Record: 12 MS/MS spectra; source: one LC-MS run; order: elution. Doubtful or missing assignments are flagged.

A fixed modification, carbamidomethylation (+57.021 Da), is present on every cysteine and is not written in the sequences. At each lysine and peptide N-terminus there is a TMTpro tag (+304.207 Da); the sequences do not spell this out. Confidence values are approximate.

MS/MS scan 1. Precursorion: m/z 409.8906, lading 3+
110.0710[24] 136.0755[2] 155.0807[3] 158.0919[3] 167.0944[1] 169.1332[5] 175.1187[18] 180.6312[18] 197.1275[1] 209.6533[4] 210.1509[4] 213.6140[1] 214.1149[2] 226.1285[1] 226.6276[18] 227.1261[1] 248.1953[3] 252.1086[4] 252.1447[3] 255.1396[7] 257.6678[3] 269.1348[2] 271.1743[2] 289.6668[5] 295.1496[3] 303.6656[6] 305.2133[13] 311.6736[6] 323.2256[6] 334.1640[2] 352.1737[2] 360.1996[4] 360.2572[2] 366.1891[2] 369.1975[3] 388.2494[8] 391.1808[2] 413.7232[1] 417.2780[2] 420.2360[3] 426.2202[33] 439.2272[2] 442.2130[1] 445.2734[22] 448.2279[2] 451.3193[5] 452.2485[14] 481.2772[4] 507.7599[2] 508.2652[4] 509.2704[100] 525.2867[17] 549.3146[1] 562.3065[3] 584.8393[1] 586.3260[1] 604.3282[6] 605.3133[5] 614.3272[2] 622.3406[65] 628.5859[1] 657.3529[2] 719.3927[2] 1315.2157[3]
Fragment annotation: 509.2704 -> b2 | 622.3406 -> y6 | 426.2202 -> y4 | 110.0710 -> Imm-H | 445.2734 -> b2-CH4SO | 175.1187 -> y1 | 525.2867 -> y5 | 452.2485 -> b1 | 305.2133 -> tag ion | 311.6736 -> y6^2 | 605.3133 -> y6-NH3 | 169.1332 -> internal-PV-CO | 360.1996 -> y7^2 | 481.2772 -> a2 | 252.1086 -> internal-GGH | 508.2652 -> y5-NH3 | 155.0807 -> internal-GP | 295.1496 -> y2-NH3 | 369.1975 -> y3 | 158.0919 -> y1-NH3 | 352.1737 -> y3-NH3 | 614.3272 -> precursor^2 | 448.2279 -> internal-PVGGH | 719.3927 -> y7 | 213.6140 -> y4^2 | 197.1275 -> internal-PV
Matches:
1. M[+15.9949]GPPVGGHR, confident
Formula: C46[13C]7H87N15[15N]2O14S
Calculated mass: 1226.6515 Da

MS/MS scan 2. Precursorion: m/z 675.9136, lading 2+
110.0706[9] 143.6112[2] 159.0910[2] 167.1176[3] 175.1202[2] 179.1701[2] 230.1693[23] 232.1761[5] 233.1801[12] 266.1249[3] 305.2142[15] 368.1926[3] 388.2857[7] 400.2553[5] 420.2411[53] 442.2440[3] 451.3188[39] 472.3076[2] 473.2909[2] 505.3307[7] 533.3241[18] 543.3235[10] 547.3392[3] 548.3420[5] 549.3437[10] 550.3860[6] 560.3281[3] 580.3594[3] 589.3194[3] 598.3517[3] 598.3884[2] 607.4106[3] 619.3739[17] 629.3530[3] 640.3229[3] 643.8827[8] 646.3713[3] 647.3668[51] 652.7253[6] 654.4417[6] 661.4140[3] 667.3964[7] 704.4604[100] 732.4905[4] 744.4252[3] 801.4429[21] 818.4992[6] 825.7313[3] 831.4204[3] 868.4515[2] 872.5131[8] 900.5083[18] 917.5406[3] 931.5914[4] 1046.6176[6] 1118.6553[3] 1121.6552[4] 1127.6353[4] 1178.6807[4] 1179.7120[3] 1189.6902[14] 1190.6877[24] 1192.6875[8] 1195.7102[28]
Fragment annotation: 704.4604 -> y4 | 420.2411 -> b1 | 647.3668 -> b3 | 451.3188 -> y1 | 801.4429 -> b5 | 900.5083 -> b6 | 533.3241 -> b2 | 619.3739 -> a3 | 305.2142 -> tag ion | 872.5131 -> a6 | 505.3307 -> a2 | 667.3964 -> precursor-NH3^2 | 818.4992 -> y5 | 550.3860 -> y2 | 931.5914 -> y6 | 629.3530 -> b3-H2O | 607.4106 -> y3 | 368.1926 -> internal-NPGV | 744.4252 -> b4
Matches:
1. DLNPGVK, confident
Formula: C48[13C]14H105N11[15N]4O17
Calculated mass: 1349.8164 Da

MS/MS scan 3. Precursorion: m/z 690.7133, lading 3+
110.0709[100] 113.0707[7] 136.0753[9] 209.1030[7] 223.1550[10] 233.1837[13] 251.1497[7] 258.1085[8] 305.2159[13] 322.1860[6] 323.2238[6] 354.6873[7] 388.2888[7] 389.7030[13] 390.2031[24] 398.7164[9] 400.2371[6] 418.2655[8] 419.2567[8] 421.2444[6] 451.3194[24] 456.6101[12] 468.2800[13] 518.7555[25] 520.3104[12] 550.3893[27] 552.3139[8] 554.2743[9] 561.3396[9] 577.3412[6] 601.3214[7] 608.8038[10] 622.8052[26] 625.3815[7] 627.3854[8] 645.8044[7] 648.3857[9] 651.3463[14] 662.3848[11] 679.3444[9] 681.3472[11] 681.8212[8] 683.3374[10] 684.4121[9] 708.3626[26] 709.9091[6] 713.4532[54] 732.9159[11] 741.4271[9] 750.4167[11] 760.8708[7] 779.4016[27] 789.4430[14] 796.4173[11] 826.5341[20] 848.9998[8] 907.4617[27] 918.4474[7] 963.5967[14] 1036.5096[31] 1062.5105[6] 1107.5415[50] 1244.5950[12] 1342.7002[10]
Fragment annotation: 110.0709 -> Imm-H | 713.4532 -> y3 | 1107.5415 -> b8 | 1036.5096 -> b7 | 550.3893 -> y2 | 907.4617 -> b6 | 779.4016 -> b5 | 622.8052 -> b9^2 | 708.3626 -> b4 | 451.3194 -> y1 | 826.5341 -> y4 | 963.5967 -> y5 | 651.3463 -> b3 | 305.2159 -> tag ion | 520.3104 -> b2 | 1244.5950 -> b9 | 223.1550 -> internal-HI-CO | 679.3444 -> b10^2 | 136.0753 -> Imm-Y | 419.2567 -> b1 | 258.1085 -> internal-QE | 251.1497 -> internal-HI | 209.1030 -> internal-AH | 760.8708 -> b11^2 | 322.1860 -> internal-AHI
Matches:
1. NTMGAQEAHIYVK, confident
Formula: C79[13C]14H150N20[15N]4O26S
Calculated mass: 2069.1225 Da

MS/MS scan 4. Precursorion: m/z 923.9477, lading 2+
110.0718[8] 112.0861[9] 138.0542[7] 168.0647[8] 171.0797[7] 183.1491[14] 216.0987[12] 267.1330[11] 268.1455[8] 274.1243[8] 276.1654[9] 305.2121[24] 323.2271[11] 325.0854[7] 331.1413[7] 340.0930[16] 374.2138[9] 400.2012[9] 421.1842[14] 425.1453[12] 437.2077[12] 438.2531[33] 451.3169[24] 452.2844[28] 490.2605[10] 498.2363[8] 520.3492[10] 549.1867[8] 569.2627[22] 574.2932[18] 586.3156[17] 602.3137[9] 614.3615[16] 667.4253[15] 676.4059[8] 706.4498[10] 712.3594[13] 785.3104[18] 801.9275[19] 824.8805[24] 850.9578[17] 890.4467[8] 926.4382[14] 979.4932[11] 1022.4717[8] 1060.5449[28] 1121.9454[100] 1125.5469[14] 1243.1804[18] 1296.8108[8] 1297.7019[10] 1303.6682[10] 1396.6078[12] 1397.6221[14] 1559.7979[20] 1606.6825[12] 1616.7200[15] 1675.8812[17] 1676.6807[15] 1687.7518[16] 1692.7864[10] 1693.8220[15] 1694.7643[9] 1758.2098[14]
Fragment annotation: 452.2844 -> b1 | 305.2121 -> tag ion | 574.2932 -> y6 | 979.4932 -> b6 | 374.2138 -> y4 | 112.0861 -> Imm-R-NH3 | 1022.4717 -> y10
Matches:
1. FVCNPGYMAEGAAR, fairly confident
Formula: C74[13C]7H124N20[15N]2O23S2
Calculated mass: 1845.8827 Da

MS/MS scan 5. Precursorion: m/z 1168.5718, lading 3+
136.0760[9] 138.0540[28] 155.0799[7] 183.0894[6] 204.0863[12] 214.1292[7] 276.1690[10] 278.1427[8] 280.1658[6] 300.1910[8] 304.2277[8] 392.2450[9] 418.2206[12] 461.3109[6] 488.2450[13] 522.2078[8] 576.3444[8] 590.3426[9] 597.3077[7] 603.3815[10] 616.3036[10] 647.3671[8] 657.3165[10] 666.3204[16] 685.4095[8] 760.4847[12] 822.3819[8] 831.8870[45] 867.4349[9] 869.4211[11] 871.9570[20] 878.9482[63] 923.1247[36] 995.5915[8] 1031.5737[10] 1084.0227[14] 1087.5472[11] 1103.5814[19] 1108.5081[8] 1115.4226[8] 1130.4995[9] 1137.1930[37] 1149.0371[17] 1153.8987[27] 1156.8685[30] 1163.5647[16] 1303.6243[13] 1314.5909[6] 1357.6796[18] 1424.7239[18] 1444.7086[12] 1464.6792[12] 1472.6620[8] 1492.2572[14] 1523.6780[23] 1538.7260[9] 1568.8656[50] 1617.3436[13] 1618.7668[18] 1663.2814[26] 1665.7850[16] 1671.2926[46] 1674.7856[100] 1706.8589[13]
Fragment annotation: 831.8870 -> b11^2 | 666.3204 -> b8^2 | 1084.0227 -> b15^2 | 1444.7086 -> b18^2 | 1464.6792 -> y21^2 | 1031.5737 -> y6-NH3 | 276.1690 -> y2 | 616.3036 -> y5 | 657.3165 -> b8-H2O^2 | 136.0760 -> Imm-Y | 685.4095 -> a3 | 576.3444 -> b2 | 461.3109 -> b1 | 1314.5909 -> b8-NH3 | 280.1658 -> b2-NH3^2
Matches:
1. RDHCQWGSPFSVIEYECKPNETR, fairly confident
Formula: C140[13C]14H233N39[15N]4O46S2
Calculated mass: 3502.7007 Da

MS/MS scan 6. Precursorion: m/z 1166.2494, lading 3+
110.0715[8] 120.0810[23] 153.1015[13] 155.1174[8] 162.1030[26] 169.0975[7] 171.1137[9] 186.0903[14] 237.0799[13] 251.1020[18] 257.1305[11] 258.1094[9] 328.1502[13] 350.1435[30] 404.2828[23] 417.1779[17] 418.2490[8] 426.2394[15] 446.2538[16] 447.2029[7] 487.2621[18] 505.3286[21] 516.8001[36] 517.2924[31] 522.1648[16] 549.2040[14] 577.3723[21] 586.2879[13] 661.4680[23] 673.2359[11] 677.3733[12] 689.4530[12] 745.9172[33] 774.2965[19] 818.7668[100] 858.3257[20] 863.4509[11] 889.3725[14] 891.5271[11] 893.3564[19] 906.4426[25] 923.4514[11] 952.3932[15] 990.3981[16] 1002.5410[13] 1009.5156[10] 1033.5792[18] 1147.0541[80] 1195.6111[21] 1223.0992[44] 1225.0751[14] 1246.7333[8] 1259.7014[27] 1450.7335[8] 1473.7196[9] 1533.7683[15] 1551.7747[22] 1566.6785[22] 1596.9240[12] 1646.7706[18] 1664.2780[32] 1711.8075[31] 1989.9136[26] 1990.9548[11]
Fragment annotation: 745.9172 -> b12-H2O^2 | 906.4426 -> y9-NH3 | 120.0810 -> Imm-F | 505.3286 -> b2 | 487.2621 -> y5 | 1033.5792 -> b8 | 1533.7683 -> y16-NH3 | 689.4530 -> b4 | 923.4514 -> y9 | 891.5271 -> b6 | 110.0715 -> Imm-H
Matches:
1. TVAISDAAQLPHDYCTTPGGTLFSTTPGGTR, tentative

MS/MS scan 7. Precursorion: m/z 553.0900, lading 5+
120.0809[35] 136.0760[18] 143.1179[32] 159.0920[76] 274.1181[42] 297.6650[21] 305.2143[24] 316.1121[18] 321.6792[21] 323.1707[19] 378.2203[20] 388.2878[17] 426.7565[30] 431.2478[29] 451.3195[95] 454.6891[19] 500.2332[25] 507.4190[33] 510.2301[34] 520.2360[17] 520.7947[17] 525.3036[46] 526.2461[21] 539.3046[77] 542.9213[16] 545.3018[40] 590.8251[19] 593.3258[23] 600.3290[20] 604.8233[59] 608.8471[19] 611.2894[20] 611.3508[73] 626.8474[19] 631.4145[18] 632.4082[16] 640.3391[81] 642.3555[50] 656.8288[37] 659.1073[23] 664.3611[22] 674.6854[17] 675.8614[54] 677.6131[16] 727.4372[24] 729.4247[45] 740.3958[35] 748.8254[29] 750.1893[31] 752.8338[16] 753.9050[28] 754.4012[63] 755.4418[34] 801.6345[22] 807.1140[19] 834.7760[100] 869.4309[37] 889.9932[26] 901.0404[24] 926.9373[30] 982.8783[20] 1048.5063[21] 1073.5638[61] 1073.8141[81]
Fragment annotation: 451.3195 -> y1 | 640.3391 -> b10^2 | 539.3046 -> b8^2 | 159.0920 -> Imm-W | 611.3508 -> y2 | 604.8233 -> b9^2 | 675.8614 -> b11^2 | 642.3555 -> b3 | 656.8288 -> y8^2 | 869.4309 -> y4 | 740.3958 -> y3 | 755.4418 -> b4 | 753.9050 -> b13^2 | 305.2143 -> tag ion | 727.4372 -> a4 | 297.6650 -> y2-NH3^2 | 321.6792 -> b3^2 | 378.2203 -> b4^2 | 323.1707 -> internal-PPGA
Matches:
1. EAHLPPGAMAAVGLSWEECK, confident
Formula: C110[13C]14H195N27[15N]4O35S2
Calculated mass: 2760.4224 Da

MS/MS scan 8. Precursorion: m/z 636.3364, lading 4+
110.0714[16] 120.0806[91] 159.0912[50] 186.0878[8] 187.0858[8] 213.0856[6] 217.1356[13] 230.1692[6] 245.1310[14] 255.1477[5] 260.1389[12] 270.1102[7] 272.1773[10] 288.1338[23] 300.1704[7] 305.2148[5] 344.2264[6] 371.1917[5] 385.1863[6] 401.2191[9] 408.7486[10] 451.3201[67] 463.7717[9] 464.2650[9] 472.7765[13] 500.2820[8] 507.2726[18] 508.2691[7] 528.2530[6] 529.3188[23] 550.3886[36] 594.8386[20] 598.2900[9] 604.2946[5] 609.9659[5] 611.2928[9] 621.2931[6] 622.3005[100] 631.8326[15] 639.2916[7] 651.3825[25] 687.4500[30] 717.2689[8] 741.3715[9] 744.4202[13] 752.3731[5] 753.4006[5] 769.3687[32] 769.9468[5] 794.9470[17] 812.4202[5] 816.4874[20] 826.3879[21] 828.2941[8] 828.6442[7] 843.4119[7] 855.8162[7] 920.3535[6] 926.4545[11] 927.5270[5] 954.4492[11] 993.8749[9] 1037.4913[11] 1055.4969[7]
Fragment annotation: 622.3005 -> b3 | 120.0806 -> Imm-F | 451.3201 -> y1 | 159.0912 -> Imm-W | 550.3886 -> y2 | 769.3687 -> b4 | 687.4500 -> y3 | 651.3825 -> y8^2 | 529.3188 -> y6^2 | 288.1338 -> internal-TW | 826.3879 -> b5 | 594.8386 -> y7^2 | 816.4874 -> y4 | 507.2726 -> b2 | 794.9470 -> y10^2 | 110.0714 -> Imm-H | 631.8326 -> precursor-H2O^4 | 245.1310 -> internal-IM | 744.4202 -> y9^2 | 217.1356 -> internal-IM-CO | 472.7765 -> y5^2 | 260.1389 -> internal-TW-CO | 1037.4913 -> b7-H2O | 954.4492 -> b6 | 926.4545 -> a6 | 272.1773 -> internal-WI-CO | 408.7486 -> y4^2 | 741.3715 -> a4 | 463.7717 -> y5-H2O^2 | 401.2191 -> internal-TWI | 464.2650 -> y5-NH3^2 | 186.0878 -> internal-GQ | 300.1704 -> internal-WI | 1055.4969 -> b7 | 344.2264 -> y3^2 | 371.1917 -> internal-IQE | 305.2148 -> tag ion | 927.5270 -> y5-NH3 | 604.2946 -> b3-H2O
Matches:
1. SDDFGQTWIMIQEHVK, confident
Formula: C102[13C]14H178N24[15N]4O33S
Calculated mass: 2541.3183 Da

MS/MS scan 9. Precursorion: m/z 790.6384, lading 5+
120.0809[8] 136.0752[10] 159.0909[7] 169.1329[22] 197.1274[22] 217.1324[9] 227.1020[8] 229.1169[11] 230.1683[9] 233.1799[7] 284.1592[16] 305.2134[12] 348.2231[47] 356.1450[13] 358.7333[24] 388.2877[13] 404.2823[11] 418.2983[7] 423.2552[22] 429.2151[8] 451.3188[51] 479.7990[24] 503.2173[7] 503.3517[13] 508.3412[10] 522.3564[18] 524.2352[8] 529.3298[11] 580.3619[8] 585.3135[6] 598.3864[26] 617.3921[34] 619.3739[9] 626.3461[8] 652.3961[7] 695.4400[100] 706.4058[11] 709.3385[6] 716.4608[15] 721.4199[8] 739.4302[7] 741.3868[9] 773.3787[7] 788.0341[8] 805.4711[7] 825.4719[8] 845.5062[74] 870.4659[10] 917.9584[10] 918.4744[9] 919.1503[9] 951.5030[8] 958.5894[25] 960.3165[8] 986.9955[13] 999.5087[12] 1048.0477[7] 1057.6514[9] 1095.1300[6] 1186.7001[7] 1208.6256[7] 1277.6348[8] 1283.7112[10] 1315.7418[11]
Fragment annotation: 695.4400 -> y3 | 845.5062 -> b5 | 451.3188 -> y1 | 348.2231 -> y3^2 | 617.3921 -> b3 | 598.3864 -> y2 | 958.5894 -> b6 | 197.1274 -> internal-PV | 169.1329 -> internal-PV-CO | 284.1592 -> internal-PVS | 716.4608 -> b4 | 356.1450 -> internal-EEP | 503.3517 -> b2 | 305.2134 -> tag ion | 706.4058 -> internal-SGEK | 229.1169 -> internal-VE | 404.2823 -> b1 | 1315.7418 -> b9 | 1283.7112 -> b18^2 | 136.0752 -> Imm-Y | 619.3739 -> internal-GEK | 1057.6514 -> b7 | 227.1020 -> internal-EP | 120.0809 -> Imm-F | 1186.7001 -> b8
Matches:
1. VVNVEIVEEPVSYVSGEKPEEFSVPFK, confident
Formula: C164[13C]21H289N33[15N]6O54
Calculated mass: 3948.1594 Da

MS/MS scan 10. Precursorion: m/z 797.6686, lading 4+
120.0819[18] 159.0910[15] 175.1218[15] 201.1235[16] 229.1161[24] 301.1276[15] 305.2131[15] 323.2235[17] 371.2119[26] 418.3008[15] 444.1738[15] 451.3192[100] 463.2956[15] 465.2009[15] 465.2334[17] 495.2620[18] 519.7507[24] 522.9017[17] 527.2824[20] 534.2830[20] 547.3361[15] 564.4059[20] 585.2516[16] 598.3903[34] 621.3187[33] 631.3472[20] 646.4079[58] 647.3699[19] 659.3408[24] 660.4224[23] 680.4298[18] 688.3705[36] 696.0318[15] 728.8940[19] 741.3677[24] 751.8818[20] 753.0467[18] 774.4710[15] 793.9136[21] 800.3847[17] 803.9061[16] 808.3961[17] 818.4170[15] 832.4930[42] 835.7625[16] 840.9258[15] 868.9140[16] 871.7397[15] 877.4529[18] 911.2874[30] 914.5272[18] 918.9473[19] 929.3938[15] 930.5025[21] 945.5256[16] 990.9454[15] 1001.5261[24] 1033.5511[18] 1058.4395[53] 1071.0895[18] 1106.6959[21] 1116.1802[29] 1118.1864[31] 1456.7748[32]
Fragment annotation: 646.4079 -> b3 | 832.4930 -> b4 | 688.3705 -> y7 | 621.3187 -> y13-NH3^2 | 1456.7748 -> y15 | 1001.5261 -> y10 | 930.5025 -> y9 | 631.3472 -> y6 | 527.2824 -> internal-PTASVA | 728.8940 -> y15^2 | 800.3847 -> y8-NH3 | 305.2131 -> tag ion | 175.1218 -> y1 | 159.0910 -> Imm-W | 418.3008 -> b1
Matches:
1. LDLWNLNNDTEVPTASVAIEGASALNR, fairly confident
Formula: C132[13C]7H224N36[15N]2O47
Calculated mass: 3186.6482 Da

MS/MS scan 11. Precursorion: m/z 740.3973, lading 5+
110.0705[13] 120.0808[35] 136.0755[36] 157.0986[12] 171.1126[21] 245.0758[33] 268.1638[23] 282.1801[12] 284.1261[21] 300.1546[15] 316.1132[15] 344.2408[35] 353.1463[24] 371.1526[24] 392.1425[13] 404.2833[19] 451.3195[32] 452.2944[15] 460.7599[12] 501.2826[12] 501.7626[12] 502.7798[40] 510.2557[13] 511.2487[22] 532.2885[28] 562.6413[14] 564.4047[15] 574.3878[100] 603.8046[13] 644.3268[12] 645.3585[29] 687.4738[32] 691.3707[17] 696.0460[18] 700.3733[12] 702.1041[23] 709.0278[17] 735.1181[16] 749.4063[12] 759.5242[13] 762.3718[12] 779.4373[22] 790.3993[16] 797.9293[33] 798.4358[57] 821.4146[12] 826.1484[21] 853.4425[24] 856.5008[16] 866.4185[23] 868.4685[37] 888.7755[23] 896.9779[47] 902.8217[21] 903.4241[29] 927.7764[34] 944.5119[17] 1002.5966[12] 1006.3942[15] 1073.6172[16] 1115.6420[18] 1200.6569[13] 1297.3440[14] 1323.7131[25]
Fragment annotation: 574.3878 -> b3 | 798.4358 -> y14^2 M+1 | 896.9779 -> y16^2 | 136.0755 -> Imm-Y | 797.9293 -> y14^2 | 687.4738 -> b4 | 532.2885 -> y14^3 | 1323.7131 -> b10 | 268.1638 -> internal-PVA | 284.1261 -> internal-PAD | 404.2833 -> b1 | 944.5119 -> y17-H2O^2 | 691.3707 -> y12-NH3^2 | 1073.6172 -> b8 | 300.1546 -> internal-IAD | 316.1132 -> internal-ADE | 110.0705 -> Imm-H | 749.4063 -> y13^2
Matches:
1. VAVIADEAYSPADSVLPTPVAEHSLELMLLSR, fairly confident
Formula: C159[13C]7H270N38[15N]2O52S
Calculated mass: 3696.9609 Da

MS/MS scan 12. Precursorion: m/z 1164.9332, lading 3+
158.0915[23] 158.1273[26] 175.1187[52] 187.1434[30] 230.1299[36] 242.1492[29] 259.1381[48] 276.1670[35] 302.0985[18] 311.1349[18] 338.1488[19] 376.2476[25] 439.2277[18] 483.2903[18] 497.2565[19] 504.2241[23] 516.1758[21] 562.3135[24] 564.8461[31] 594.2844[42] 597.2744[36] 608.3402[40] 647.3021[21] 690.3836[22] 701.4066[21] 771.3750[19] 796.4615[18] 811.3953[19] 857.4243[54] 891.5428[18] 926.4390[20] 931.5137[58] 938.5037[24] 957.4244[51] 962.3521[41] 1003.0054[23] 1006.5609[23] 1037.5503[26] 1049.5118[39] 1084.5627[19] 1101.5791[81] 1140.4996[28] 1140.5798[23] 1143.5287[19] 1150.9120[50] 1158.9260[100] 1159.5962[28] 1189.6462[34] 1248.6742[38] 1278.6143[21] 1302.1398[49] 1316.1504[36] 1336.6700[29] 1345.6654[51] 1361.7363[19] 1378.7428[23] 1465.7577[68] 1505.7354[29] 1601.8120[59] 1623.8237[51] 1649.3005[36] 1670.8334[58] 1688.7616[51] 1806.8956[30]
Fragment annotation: 1158.9260 -> precursor-H2O^3 | 1101.5791 -> b7-H2O | 1601.8120 -> y13 | 931.5137 -> b5 | 175.1187 -> y1 | 1345.6654 -> y23^2 | 259.1381 -> y2-NH3 | 1248.6742 -> y10 | 276.1670 -> y2 | 1336.6700 -> y23-H2O^2 | 562.3135 -> b2 | 1006.5609 -> y8 | 158.0915 -> y1-NH3 | 1003.0054 -> y17^2 | 690.3836 -> b3 | 891.5428 -> y7
Matches:
1. EQQLQSTLQQAQGFHSEIEDFLLELTR, fairly confident
Formula: C147[13C]7H243N39[15N]2O51
Calculated mass: 3491.7857 Da

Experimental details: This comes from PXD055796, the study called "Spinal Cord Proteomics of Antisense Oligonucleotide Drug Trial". Origin (species): Homo sapiens. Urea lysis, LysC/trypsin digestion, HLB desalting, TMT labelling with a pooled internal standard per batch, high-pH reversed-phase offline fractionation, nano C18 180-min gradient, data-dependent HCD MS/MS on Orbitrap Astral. The sample: run type: fraction series; material: spinal cord tissue; extract: high-pH reversed-phase peptide fraction; fraction: 87. The protein sample was treated with trypsin for digestion. MS/MS on Orbitrap Astral, fragmentation by HCD.